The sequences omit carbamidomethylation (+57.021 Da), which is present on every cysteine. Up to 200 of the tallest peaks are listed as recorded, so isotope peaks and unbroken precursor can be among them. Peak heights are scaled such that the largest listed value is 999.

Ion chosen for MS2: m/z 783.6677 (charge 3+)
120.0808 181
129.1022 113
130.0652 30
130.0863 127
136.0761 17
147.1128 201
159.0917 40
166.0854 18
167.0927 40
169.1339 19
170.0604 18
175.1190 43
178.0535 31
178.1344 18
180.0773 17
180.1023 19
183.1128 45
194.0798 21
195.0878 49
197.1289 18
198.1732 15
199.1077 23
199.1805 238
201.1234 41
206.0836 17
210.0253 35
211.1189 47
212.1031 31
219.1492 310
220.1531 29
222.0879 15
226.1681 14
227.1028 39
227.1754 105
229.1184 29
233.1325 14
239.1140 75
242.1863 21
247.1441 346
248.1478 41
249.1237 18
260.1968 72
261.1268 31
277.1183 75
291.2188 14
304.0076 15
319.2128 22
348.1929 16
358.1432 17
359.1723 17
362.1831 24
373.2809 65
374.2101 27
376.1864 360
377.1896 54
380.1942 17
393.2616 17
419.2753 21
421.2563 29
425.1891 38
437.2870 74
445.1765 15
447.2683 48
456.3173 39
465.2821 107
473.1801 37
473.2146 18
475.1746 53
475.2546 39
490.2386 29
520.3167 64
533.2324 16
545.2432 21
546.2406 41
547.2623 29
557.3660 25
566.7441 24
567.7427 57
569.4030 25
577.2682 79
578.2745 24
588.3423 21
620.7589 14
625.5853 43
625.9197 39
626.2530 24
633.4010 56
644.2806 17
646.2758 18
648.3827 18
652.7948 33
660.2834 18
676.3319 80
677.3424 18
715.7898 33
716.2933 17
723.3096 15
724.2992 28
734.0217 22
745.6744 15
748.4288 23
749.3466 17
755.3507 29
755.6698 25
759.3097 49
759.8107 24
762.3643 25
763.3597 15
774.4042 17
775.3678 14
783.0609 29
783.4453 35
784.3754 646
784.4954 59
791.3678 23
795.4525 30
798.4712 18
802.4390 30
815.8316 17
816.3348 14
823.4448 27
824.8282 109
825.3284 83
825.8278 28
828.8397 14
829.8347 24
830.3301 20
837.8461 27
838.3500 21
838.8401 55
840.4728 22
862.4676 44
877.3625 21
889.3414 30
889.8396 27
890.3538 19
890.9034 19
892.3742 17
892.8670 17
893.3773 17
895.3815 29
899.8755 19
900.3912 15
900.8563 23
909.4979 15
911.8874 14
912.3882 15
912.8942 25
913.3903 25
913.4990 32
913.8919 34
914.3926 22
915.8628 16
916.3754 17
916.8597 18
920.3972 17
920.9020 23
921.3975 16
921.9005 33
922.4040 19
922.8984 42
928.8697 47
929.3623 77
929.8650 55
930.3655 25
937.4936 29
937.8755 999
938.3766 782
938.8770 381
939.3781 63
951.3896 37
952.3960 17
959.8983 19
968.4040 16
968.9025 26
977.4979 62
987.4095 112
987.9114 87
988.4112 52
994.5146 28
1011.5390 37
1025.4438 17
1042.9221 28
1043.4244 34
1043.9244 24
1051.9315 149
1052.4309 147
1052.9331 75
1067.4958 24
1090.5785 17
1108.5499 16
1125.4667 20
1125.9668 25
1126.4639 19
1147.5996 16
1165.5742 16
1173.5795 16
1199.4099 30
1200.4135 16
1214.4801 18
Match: no confident match
Observed mass: 2347.981 Da

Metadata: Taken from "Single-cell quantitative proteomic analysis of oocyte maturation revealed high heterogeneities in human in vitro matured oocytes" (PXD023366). The sample was prepared from Homo sapiens. Sample details: material: oocyte (single cell); time: metaphase II; treatment: in vivo maturation. Proteins were cut into peptides with trypsin. Fragment spectra were generated by HCD and measured on Q Exactive HF.